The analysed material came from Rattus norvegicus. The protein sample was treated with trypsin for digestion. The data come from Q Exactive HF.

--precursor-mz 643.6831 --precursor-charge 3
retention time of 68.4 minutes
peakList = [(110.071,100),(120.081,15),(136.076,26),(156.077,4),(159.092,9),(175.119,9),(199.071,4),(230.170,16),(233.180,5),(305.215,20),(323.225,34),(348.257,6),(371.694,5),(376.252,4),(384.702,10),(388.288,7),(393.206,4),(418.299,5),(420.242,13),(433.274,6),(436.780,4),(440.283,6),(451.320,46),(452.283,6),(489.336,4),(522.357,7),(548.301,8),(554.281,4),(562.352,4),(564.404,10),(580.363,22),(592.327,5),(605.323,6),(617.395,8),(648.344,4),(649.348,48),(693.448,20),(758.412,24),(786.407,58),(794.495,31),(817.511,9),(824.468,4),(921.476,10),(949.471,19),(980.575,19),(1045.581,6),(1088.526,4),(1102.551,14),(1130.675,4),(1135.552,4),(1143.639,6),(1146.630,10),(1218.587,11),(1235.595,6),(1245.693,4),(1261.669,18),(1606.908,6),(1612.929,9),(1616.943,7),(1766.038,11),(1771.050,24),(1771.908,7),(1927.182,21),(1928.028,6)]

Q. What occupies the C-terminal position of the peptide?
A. Lysine, K.

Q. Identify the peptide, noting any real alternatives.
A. {"[TMTpro]-N[Deamidated]GATHYWTLEK[TMTpro]": "near certain"}

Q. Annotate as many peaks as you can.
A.
| m/z | ion |
|---|---|
| 110.071 | immonium H |
| 136.076 | immonium Y |
| 159.092 | immonium W |
| 305.215 | whole tag |
| 384.702 | b5-H2O(2+) |
| 420.242 | b1 |
| 451.320 | y1 |
| 548.301 | b3 |
| 562.352 | y2-H2O |
| 580.363 | y2 |
| 649.348 | b4 |
| 693.448 | y3 |
| 758.412 | a5 |
| 786.407 | b5 |
| 794.495 | y4 |
| 921.476 | a6 |
| 949.471 | b6 |
| 980.575 | y5 |
| 1135.552 | b7 |
| 1143.639 | y6 |
| 1218.587 | b8-H2O |

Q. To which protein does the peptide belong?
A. Kinesin-like protein KIF1A (Kif1a, F1M4A4), residues 803 to 813.

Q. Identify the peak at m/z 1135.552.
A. The signal at m/z 1135.552 is annotated b7: the first 7 residues (NGATHYW), charge 1+.

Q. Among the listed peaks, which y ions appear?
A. y1, y2, y3, y4, y5 and y6.